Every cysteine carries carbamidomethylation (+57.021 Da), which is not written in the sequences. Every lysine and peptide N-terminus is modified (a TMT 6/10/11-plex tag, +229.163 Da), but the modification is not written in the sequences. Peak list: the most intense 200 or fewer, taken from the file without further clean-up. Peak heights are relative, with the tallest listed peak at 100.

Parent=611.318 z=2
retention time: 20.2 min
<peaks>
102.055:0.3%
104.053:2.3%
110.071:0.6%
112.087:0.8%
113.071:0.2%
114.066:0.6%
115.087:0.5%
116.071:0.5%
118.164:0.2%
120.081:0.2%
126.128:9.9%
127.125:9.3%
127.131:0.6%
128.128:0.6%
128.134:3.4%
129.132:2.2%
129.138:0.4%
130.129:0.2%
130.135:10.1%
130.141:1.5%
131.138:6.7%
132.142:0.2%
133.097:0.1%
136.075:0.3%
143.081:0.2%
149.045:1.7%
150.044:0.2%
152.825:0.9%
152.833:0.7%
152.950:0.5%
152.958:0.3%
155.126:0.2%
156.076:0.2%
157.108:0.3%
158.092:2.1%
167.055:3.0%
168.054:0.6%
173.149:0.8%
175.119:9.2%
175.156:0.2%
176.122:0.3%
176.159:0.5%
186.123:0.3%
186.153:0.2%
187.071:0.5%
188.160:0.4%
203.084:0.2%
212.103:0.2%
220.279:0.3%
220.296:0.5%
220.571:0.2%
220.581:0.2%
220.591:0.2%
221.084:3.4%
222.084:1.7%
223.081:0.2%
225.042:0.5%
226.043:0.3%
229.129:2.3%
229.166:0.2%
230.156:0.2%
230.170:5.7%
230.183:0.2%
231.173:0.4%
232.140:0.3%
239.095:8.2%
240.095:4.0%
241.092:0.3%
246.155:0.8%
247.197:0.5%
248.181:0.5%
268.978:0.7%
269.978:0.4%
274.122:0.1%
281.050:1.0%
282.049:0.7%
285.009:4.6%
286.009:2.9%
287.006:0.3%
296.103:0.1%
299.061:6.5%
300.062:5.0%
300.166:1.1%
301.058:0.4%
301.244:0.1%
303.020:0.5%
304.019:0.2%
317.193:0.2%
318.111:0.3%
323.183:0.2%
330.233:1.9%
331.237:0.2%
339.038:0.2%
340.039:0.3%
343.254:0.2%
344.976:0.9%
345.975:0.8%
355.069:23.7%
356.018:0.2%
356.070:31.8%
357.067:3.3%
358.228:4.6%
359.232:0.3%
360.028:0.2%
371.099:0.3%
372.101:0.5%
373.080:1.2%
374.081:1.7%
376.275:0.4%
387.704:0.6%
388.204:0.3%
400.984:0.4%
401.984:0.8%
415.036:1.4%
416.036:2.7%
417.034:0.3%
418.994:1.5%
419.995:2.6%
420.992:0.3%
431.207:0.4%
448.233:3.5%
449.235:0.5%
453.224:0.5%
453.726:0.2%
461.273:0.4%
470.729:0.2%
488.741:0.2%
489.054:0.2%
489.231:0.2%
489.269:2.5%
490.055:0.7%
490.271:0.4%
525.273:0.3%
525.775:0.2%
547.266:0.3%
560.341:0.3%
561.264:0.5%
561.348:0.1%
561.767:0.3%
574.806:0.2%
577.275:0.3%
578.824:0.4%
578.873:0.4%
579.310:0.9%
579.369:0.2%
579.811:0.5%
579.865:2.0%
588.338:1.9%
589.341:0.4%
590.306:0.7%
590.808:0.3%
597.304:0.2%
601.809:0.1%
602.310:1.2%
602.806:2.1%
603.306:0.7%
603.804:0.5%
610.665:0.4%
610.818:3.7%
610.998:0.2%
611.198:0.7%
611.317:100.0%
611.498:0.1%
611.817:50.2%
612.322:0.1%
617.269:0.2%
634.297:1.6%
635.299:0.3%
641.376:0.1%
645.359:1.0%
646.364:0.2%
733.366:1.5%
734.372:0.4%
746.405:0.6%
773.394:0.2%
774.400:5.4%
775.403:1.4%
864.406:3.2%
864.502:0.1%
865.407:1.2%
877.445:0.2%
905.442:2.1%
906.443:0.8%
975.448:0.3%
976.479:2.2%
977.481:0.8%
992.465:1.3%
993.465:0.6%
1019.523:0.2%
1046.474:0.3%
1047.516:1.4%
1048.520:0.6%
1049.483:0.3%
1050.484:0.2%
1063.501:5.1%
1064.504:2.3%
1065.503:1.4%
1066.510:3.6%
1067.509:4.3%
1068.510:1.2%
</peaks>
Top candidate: QMVGEMAAR
Estimated confidence: confident
Mods: only the fixed ones | Cleavages seen: 8 of 8 | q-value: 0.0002 | Organism: Oceanidesulfovibrio marinus | Order not shown by the fragments: none
Ions assigned:
m/z 611.317: parent^2+
m/z 611.817: parent^2+ M+1
m/z 130.135: reporter
m/z 126.128: reporter
m/z 127.125: reporter
m/z 175.119: y1
m/z 131.138: reporter
m/z 230.170: intact tag
m/z 774.400: b5
m/z 358.228: b1
m/z 448.233: y4
m/z 128.134: reporter
m/z 864.406: y8
m/z 489.269: b2
m/z 104.053: imm(M)
m/z 229.129: y2-NH3
m/z 976.479: b7
m/z 129.132: reporter
m/z 602.806: parent-NH3^2+
m/z 905.442: b6
m/z 158.092: y1-NH3
m/z 330.233: a1
m/z 588.338: b3
m/z 634.297: y6
m/z 130.141: reporter
m/z 733.366: y7
m/z 1047.516: b8
m/z 775.403: b5 M+1
m/z 602.310: parent-H2O^2+
m/z 865.407: y8 M+1
m/z 300.166: y3-NH3
m/z 645.359: b4
m/z 977.481: b7 M+1
m/z 112.087: imm(R-NH3)
m/z 246.155: y2
m/z 906.443: b6 M+1
m/z 603.306: parent-NH3^2+ M+1
m/z 746.405: a5
m/z 127.131: reporter
m/z 1048.520: b8 M+1
m/z 128.128: reporter
m/z 603.804: parent-NH3^2+ M+2
m/z 449.235: y4 M+1
m/z 431.207: y4-NH3
m/z 734.372: y7 M+1
m/z 589.341: b3 M+1
m/z 461.273: a2
m/z 231.173: intact tag M+1
m/z 129.138: reporter
m/z 490.271: b2 M+1
m/z 359.232: b1 M+1
m/z 157.108: y1-H2O
m/z 176.122: y1 M+1
m/z 635.299: y6 M+1
m/z 577.275: y5
m/z 560.341: a3
m/z 318.111: internal GEM
m/z 102.055: imm(E)
m/z 617.269: y6-NH3
m/z 331.237: a1 M+1
m/z 646.364: b4 M+1
m/z 132.142: reporter M+1
m/z 1019.523: a8
m/z 130.129: reporter
m/z 317.193: y3
m/z 877.445: a6
m/z 274.122: internal MAA
m/z 561.348: a3 M+1
m/z 612.322: parent^2+ M+2

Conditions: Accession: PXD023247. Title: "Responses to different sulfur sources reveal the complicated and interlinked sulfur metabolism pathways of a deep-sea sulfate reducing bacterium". The sample was obtained from Oceanidesulfovibrio marinus. Conditions of this sample: run type: fraction series; strain: CS1; material: cells. For digestion, trypsin was used. Fragmentation: HCD; instrument: Q Exactive Plus.